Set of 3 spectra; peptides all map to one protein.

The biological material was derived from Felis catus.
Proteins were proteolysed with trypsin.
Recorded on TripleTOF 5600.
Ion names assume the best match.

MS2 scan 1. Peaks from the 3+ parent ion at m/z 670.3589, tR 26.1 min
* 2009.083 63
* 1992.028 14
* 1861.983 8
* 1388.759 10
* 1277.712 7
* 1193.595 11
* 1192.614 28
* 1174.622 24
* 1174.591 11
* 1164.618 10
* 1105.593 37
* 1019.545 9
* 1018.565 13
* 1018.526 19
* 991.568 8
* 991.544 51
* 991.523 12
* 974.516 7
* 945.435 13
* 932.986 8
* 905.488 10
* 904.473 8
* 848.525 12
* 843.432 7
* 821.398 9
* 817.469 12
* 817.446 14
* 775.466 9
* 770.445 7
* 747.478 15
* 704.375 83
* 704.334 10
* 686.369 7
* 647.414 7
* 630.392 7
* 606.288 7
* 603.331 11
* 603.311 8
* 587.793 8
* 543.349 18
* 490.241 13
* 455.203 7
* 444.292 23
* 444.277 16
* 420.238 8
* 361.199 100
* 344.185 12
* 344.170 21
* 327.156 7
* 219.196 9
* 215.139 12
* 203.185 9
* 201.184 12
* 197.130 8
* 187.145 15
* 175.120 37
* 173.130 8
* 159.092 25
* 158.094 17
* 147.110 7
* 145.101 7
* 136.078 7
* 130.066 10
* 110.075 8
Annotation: y1 +R (175.120); y2 +W (361.199); y3 +E (490.241); y4 +L (603.331); y5 +T (704.375); y6 +I (817.446); y7 +S (904.473); y8 +N (1018.526); b3 +(itraq8)-RVS (647.414); b4 +Q (775.466); b6 +TD (991.544); b7 +N (1105.593); b8 +S (1192.614); y1-NH3 (158.094); y2-NH3 (344.170); y5-H2O (686.369); b2-NH3 (543.349); b3-NH3 (630.392); b6-NH3 (974.516); b8-H2O (1174.622); b10-H2O (1388.759); a4 (747.478); precursor (2009.083); internal IT-CO (187.145); internal IT-H2O (197.130); internal IT (215.139); imm. W (159.092)
Ranked matches: {"(itraq8)-RVSQTDNSITLEWR": "high"}

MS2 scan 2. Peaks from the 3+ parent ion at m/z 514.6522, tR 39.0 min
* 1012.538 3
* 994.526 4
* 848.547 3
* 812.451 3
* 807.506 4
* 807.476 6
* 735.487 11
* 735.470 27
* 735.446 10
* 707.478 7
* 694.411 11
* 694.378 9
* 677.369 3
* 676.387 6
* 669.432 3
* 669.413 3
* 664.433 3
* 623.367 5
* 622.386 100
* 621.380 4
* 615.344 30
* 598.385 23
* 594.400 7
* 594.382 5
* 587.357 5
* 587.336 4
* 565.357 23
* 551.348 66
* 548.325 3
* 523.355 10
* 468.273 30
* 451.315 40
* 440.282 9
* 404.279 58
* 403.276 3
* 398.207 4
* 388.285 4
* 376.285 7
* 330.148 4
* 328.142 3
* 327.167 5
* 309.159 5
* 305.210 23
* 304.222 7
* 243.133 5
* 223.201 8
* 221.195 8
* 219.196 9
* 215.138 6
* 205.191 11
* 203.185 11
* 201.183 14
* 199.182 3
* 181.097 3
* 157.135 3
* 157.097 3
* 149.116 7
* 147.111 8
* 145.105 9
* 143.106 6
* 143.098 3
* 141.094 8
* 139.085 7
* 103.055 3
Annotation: y1 +K(itraq8) (451.315); y2 +N (565.357); y3 +E (694.411); y4 +L (807.476); b1 +(itraq8)-V (404.279); b2 +F (551.348); b3 +A (622.386); b4 +I (735.470); b5 +L (848.547); y2-NH3 (548.325); y3-H2O (676.387); y3-NH3 (677.369); a1 (376.285); a2 (523.355); a3 (594.400); internal LE-CO (215.138); internal LE (243.133); whole tag (305.210)
Ranked matches: {"(itraq8)-VFAILENK(itraq8)": "high"}

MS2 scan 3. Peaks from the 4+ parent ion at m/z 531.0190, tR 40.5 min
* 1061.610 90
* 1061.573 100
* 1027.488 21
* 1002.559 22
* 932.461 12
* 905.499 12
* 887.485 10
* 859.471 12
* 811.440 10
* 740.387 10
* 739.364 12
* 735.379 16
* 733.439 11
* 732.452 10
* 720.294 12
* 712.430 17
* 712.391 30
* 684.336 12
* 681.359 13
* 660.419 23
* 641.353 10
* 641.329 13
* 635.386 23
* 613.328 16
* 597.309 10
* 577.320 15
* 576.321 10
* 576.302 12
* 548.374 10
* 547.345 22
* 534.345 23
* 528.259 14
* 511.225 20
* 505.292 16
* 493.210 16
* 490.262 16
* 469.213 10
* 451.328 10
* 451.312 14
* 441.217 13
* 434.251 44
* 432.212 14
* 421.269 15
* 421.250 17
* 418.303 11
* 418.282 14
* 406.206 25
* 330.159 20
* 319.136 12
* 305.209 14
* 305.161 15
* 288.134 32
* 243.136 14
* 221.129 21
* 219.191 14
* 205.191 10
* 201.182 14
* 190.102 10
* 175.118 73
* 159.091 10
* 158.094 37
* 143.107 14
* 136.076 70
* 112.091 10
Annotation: y1 +R (175.118); y4 +SSG (406.206); y6 +GI (576.302); y7 +Y (739.364); b1 +(itraq8)-E (434.251); b2 +A (505.292); b4 +TE (735.379); b6 +YE (1027.488); y1-NH3 (158.094); imm. Y (136.076); whole tag (305.209)
Ranked matches: {"(itraq8)-EATEYEIELYGISSGR": "high"}

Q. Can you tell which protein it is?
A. Tenascin C (TNC, A0ABI7X4E5).